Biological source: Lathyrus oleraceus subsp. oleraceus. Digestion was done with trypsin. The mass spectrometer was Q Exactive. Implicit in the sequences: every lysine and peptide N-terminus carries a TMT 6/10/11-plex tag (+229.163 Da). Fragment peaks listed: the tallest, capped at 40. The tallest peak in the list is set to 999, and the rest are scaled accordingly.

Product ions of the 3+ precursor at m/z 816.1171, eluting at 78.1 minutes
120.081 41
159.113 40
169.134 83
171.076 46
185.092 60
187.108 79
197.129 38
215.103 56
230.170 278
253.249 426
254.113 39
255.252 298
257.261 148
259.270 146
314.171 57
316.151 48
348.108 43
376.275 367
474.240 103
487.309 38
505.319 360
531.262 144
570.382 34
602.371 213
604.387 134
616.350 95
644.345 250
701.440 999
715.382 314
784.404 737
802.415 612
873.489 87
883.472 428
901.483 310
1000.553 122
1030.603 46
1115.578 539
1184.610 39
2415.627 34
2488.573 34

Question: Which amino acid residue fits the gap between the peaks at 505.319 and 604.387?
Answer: Taking the difference yields 99.068, in agreement with valine (V), residue mass 99.068.

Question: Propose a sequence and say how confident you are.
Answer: EDGLASVVDVTTSELPVEK
ID confidence: 0.99

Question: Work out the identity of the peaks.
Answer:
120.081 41 ?
159.113 40 int SV-CO
169.134 83 int PV-CO
171.076 46 ?
185.092 60 ?
187.108 79 int SV
197.129 38 int PV
215.103 56 int VD
230.170 278 tag ion
253.249 426 ?
254.113 39 ?
255.252 298 ?
257.261 148 ?
259.270 146 ?
314.171 57 int VVD
316.151 48 int DVT
348.108 43 ?
376.275 367 y1
474.240 103 b2
487.309 38 y2-H2O
505.319 360 y2
531.262 144 b3
570.382 34 ?
602.371 213 ?
604.387 134 y3
616.350 95 a4
644.345 250 b4
701.440 999 y4
715.382 314 b5
784.404 737 b6-H2O
802.415 612 b6
873.489 87 a7
883.472 428 b7-H2O
901.483 310 b7
1000.553 122 b8
1030.603 46 y7
1115.578 539 b9
1184.610 39 ?
2415.627 34 ?
2488.573 34 ?

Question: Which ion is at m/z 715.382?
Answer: That's b5 at m/z 715.382, in other words the first 5 residues (EDGLA), charge 1+.